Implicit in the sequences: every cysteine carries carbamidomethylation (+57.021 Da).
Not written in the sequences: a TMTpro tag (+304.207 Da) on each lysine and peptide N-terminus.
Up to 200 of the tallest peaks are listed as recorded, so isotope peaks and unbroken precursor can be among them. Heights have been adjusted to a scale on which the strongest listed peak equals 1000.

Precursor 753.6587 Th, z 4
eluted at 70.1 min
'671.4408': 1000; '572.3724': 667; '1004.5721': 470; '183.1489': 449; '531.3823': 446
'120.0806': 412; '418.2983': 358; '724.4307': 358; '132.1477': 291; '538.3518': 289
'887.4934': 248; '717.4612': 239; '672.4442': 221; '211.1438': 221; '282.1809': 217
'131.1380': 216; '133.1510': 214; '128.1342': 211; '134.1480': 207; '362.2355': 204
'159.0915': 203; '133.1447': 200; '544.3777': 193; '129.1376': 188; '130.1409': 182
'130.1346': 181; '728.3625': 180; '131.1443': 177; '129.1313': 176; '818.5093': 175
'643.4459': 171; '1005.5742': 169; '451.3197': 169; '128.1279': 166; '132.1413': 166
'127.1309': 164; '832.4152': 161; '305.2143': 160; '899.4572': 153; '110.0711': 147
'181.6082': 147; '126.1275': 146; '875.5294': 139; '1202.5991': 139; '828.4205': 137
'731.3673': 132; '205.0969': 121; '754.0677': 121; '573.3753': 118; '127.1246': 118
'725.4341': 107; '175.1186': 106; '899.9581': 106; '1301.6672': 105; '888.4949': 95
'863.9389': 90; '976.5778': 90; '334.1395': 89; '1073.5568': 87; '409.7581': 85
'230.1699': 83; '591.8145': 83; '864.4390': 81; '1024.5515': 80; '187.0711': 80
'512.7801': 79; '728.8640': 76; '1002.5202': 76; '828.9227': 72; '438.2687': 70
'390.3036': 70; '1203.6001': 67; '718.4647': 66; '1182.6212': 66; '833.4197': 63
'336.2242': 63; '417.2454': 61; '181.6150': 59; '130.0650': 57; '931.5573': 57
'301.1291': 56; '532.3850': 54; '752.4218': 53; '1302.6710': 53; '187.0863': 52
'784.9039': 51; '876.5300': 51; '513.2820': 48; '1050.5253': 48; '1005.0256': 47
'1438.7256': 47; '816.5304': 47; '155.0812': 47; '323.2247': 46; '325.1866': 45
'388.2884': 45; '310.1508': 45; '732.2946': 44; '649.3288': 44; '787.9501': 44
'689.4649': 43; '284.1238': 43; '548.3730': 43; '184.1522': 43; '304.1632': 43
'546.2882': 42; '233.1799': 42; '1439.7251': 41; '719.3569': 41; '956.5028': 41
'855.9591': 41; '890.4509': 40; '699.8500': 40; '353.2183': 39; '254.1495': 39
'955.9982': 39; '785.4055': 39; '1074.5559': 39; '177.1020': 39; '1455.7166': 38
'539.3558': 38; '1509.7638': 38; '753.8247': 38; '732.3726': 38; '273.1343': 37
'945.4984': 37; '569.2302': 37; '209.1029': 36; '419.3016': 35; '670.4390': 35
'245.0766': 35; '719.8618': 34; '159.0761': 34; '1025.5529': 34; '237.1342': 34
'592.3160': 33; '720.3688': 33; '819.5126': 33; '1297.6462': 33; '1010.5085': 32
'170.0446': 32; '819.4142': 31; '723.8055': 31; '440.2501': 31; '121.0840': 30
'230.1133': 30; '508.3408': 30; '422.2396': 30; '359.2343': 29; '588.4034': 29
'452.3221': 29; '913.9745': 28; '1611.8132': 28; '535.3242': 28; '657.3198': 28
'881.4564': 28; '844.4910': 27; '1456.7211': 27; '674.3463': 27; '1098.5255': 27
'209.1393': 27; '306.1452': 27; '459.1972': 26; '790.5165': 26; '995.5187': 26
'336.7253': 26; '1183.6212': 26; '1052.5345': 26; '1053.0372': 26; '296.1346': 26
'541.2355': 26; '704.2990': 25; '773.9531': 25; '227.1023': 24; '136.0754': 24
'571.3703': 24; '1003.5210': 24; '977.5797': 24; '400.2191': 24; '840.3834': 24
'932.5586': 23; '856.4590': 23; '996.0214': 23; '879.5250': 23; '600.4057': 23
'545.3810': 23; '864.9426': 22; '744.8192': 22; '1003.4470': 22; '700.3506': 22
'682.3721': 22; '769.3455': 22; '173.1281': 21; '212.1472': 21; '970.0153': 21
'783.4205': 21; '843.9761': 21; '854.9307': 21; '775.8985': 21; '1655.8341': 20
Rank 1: GPLVFGEPIAASLGTDGTHYWSK
P(correct): 99%
Mods: only the fixed ones; Monoisotopic mass: 3010.6050 Da; Precursor error: +0.2 ppm; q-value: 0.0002; Protein: Dihydropyrimidinase-related protein 1 (CRMP1, Q14194); Organism: Homo sapiens; Order taken from the database: P2-L3, G17-T18
Ion assignments: 110.0711 immonium H; 120.0806 immonium F; 121.0840 immonium F M+1; 126.1275 reporter; 127.1246 reporter; 127.1309 reporter; 128.1279 reporter; 128.1342 reporter; 129.1313 reporter; 129.1376 reporter; 130.1346 reporter; 130.1409 reporter; 131.1380 reporter; 131.1443 reporter; 132.1413 reporter; 132.1477 reporter; 133.1447 reporter; 133.1510 reporter; 134.1480 reporter; 136.0754 immonium Y; 159.0761 int AS; 159.0915 immonium W; 177.1020 int FG-CO; 183.1489 int PL-CO; 184.1522 int PL-CO M+1; 187.0711 int GE; 205.0969 int FG; 211.1438 int PL; 212.1472 int PL M+1; 227.1023 int EP; 230.1133 int AAS; 273.1343 int HY-CO; 282.1809 int PIA; 284.1238 int GEP; 296.1346 int GTH; 301.1291 int HY; 304.1632 int VFG; 305.2143 cleaved tag; 334.1395 int FGE; 353.2183 int PIAA; 362.2355 b1; 440.2501 int PIAAS; 451.3197 y1; 452.3221 y1 M+1; 459.1972 int GTHY; 512.7801 y5++; 513.2820 y5++ M+1; 538.3518 y2; 539.3558 y2 M+1; 544.3777 a3; 545.3810 a3 M+1; 572.3724 b3; 573.3753 b3 M+1; 591.8145 y7++; 592.3160 y7++ M+1; 643.4459 a4; 649.3288 y8++; 671.4408 b4; 672.4442 b4 M+1; 699.8500 y9++; 700.3506 y9++ M+1; 719.3569 y10-H2O++; 719.8618 y10-H2O++ M+1; 720.3688 y10-H2O++ M+2; 724.4307 y3; 725.4341 y3 M+1; 728.3625 y10++; 728.8640 y10++ M+1; 775.8985 y11-H2O++; 784.9039 y11++; 785.4055 y11++ M+1; 790.5165 a5; 818.5093 b5; 819.4142 y12-H2O++; 819.5126 b5 M+1; 828.4205 y12++; 828.9227 y12++ M+1; 854.9307 y13-H2O++; 863.9389 y13++; 864.4390 y13++ M+1; 864.9426 y13++ M+2; 875.5294 b6; 876.5300 b6 M+1; 887.4934 y4; 888.4949 y4 M+1; 890.4509 y14-H2O++; 899.4572 y14++; 899.9581 y14++ M+1; 955.9982 y15++; 956.5028 y15++ M+1; 976.5778 a7; 977.5797 a7 M+1; 995.5187 y16-H2O++; 996.0214 y16-H2O++ M+1; 1004.5721 b7; 1005.5742 b7 M+1; 1024.5515 y5; 1025.5529 y5 M+1; 1182.6212 y7; 1183.6212 y7 M+1; 1297.6462 y8; 1455.7166 y10; 1456.7211 y10 M+1; 1655.8341 y12

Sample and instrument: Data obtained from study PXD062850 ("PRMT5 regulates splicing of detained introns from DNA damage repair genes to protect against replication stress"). Sample: Homo sapiens. Experimental condition: material: Merkel cell carcinoma cells. Proteolytic enzyme: trypsin. Which instrument and fragmentation? Orbitrap Eclipse and HCD.